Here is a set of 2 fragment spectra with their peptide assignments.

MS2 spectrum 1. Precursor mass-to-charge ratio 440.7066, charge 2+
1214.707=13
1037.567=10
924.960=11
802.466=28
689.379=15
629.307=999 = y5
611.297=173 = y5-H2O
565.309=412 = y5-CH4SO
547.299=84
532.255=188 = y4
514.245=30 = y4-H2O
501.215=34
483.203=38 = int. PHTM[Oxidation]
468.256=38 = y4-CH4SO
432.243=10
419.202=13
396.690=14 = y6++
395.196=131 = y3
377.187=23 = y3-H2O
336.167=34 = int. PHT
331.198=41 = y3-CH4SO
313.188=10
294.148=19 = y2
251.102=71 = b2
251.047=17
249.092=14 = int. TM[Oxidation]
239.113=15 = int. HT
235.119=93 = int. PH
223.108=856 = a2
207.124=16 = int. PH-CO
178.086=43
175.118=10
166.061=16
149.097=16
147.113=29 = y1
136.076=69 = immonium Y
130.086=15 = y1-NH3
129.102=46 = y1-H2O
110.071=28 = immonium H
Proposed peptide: SYPHTM[Oxidation]K with an M+1 precursor (0.99)
Chemical formula: C38H58N10O12S; Cleavages seen: 6 of 6

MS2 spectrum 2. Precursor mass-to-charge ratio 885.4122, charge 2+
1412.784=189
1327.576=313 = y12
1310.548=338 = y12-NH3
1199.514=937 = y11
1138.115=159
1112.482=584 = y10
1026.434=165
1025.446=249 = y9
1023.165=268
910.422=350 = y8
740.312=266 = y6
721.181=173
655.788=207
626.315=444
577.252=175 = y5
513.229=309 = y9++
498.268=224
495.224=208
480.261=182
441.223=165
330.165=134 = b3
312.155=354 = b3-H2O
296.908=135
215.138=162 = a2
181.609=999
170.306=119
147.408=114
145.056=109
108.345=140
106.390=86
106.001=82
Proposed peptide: ELSIQSSN[Deamidated]GIYSAEDR (0.99)
Chemical formula: C73H116N20O31; Cleavages seen: 8 of 15

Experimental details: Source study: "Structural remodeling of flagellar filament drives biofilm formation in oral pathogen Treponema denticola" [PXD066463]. Taxon: Treponema denticola ATCC 35405. The study examines how the oral spirochete Treponema denticola remodels its periplasmic flagellar filament during biofilm formation, using cryo-electron tomography and single particle analysis. Proteomics of the purified flagellar filament was used to identify its protein components, including two previously uncharacterized proteins. Recorded for this sample: strain: ATCC 35405; material: purified periplasmic flagellar filament; extract: in-gel trypsin digest. Cleavage enzyme: trypsin. Source instrument: LTQ Orbitrap. Multiply charged fragments may be listed at their singly charged m/z, since the data were charge-deconvoluted.